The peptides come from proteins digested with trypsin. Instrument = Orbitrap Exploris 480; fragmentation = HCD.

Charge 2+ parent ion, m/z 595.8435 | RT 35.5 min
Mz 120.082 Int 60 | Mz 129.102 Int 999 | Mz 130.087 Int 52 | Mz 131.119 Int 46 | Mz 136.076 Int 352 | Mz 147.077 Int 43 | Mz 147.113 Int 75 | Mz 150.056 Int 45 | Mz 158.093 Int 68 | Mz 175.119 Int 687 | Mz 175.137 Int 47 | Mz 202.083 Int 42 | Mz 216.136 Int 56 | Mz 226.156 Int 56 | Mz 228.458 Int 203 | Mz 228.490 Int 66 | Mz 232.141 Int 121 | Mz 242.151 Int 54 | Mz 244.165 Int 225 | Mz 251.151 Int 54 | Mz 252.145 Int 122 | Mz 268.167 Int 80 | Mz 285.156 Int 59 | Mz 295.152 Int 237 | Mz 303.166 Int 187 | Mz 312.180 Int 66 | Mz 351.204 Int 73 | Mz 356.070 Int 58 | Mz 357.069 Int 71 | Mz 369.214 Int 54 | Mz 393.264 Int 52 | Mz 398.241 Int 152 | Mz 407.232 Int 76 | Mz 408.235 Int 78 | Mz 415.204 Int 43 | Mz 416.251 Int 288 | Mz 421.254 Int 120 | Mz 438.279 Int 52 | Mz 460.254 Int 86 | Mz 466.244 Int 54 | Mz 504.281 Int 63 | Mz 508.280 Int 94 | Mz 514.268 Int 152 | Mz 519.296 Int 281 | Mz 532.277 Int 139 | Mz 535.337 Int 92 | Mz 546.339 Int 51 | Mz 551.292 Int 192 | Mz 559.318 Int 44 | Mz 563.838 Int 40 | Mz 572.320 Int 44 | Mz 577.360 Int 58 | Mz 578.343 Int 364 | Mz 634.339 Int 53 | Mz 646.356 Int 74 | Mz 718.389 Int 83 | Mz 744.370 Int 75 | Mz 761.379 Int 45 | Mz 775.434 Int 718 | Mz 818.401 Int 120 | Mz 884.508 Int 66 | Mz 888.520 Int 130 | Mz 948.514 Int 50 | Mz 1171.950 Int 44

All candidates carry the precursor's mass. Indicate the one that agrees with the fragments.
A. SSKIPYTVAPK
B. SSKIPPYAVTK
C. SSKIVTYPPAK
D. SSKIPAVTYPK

Which one? D, SSKIPAVTYPK. b and y ions matched: 6 for A, 5 for B, 5 for C and 8 for D.

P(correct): 99%
Annotation:
129.102 y1-H2O
130.087 y1-NH3
136.076 Imm-Y
147.077 a2
147.113 y1
226.156 y2-H2O
244.165 y2
268.167 internal PAV
285.156 b3-H2O
303.166 b3
369.214 internal PAVT
398.241 b4-H2O
407.232 y3
416.251 b4
508.280 y4
532.277 internal PAVTY
775.434 y7
888.520 y8